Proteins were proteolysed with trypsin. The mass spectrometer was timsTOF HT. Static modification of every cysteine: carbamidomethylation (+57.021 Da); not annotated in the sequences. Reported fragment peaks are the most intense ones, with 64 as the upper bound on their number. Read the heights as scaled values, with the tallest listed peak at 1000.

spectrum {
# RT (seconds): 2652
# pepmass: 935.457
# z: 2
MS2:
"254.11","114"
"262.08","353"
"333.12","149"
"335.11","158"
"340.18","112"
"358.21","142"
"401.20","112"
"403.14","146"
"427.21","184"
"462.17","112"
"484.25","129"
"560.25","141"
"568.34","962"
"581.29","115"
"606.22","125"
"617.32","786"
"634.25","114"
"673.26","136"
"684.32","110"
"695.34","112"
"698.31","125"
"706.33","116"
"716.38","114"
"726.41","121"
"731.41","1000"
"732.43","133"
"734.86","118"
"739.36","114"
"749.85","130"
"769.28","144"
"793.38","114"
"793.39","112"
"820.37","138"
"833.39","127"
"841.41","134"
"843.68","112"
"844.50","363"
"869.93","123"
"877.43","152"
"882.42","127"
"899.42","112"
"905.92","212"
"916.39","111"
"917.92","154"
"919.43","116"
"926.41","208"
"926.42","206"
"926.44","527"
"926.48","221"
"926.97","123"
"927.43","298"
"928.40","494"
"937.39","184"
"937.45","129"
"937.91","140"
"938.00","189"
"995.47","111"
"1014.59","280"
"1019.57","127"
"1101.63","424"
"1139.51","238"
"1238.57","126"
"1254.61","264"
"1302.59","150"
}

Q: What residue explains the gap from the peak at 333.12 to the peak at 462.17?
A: The gap is 129.05, which matches glutamate (E), residue mass 129.04.

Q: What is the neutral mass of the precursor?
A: The neutral mass is 1868.899 Da, from (m/z − 1.00728) × 2.

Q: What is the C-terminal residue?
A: Residue: lysine (K).

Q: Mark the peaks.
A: b2 262.08, b3 333.12, y3 358.21, b4 462.17, y5 568.34, b6 606.22, y6 731.41, b7 769.28, y7 844.50, y16-NH3^2 869.93, precursor-H2O^2 926.44, y9 1014.59, y10 1101.63, b11 1139.51, b12-CH4SO 1238.57, b12 1302.59

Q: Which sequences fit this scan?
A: NM[+15.9949]AESGYSGIIYPINPK (0.99)

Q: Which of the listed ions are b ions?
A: b2, b3, b4, b6, b7, b11 and b12.